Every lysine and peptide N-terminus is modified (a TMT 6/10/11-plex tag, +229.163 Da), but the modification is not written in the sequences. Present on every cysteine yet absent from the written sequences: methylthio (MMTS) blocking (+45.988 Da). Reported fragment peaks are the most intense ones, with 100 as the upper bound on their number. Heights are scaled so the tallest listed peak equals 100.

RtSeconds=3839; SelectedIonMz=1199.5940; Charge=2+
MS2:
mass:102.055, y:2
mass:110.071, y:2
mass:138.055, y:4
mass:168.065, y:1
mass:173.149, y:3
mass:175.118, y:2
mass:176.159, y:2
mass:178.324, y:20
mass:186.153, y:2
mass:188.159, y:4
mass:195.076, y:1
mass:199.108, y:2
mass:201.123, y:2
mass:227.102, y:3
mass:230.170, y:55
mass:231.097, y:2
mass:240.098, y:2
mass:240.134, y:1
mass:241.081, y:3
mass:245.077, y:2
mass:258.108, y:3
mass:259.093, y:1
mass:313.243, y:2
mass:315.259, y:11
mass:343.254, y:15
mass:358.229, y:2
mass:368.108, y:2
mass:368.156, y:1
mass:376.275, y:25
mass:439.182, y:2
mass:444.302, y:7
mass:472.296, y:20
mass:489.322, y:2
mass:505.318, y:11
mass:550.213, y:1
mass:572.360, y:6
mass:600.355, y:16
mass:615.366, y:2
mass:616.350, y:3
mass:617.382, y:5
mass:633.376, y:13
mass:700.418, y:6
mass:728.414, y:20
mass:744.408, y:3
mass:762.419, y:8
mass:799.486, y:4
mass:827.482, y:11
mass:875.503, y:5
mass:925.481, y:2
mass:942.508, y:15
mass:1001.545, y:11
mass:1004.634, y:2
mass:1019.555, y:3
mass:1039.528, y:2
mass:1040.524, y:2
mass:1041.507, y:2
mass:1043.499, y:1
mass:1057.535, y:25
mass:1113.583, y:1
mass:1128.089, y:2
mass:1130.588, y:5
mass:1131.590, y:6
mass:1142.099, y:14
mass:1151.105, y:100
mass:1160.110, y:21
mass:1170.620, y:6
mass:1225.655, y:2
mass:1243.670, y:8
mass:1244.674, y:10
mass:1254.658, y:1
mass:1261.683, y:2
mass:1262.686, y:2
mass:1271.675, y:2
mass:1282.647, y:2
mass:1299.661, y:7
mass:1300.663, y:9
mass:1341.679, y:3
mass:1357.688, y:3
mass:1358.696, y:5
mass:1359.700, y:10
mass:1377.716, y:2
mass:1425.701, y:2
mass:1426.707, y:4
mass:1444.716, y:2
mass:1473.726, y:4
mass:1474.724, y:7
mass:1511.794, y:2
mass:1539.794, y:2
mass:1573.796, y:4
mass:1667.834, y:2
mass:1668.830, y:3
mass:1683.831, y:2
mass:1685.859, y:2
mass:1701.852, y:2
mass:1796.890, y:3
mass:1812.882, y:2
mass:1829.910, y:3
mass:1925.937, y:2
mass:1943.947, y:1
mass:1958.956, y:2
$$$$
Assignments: 376.275 = y1, 505.318 = y2, 633.376 = y3, 762.419 = y4, 875.503 = y5, 343.254 = b1, 472.296 = b2, 600.355 = b3, 728.414 = b4, 827.482 = b5, 942.508 = b6, 1057.535 = b7, 1170.620 = b8, 1299.661 = b9, 615.366 = y3-H2O, 616.350 = y3-NH3, 744.408 = y4-H2O, 1001.545 = y7-H3PO4, 1130.588 = y8-H3PO4, 1243.670 = y9-H3PO4, 1358.696 = y10-H3PO4, 1473.726 = y11-H3PO4, 925.481 = b6-NH3, 1039.528 = b7-H2O, 1425.701 = b11-H3PO4, 1667.834 = b13-H3PO4, 315.259 = a1, 444.302 = a2, 572.360 = a3, 700.418 = a4, 799.486 = a5, 1271.675 = a9, 240.098 = int EQ-H2O, 258.108 = int EQ, 102.055 = immonium E, 230.170 = whole tag, 1131.590 = y8-H3PO4 M+1, 1244.674 = y9-H3PO4 M+1, 1300.663 = b9 M+1, 1668.830 = b13-H3PO4 M+1
Sequence: LEQQVDDLEGS(ph)LEQEK (very strong, 99%)
Explained intensity: 56% | Bonds covered: 14 of 15 | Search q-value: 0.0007 | Order not fixed by the main ion series: G10-S11

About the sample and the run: Derived from Mus musculus. Recorded for this sample: strain: C57BL/6J; material: quadriceps muscle; extract: TiO2 phosphopeptide enrichment (acetyl-lysine flow-through); sex: female; mixed groups: young, aged, aged + Corylin, pooled reference. Digested with trypsin. Instrument used: Orbitrap Fusion Lumos.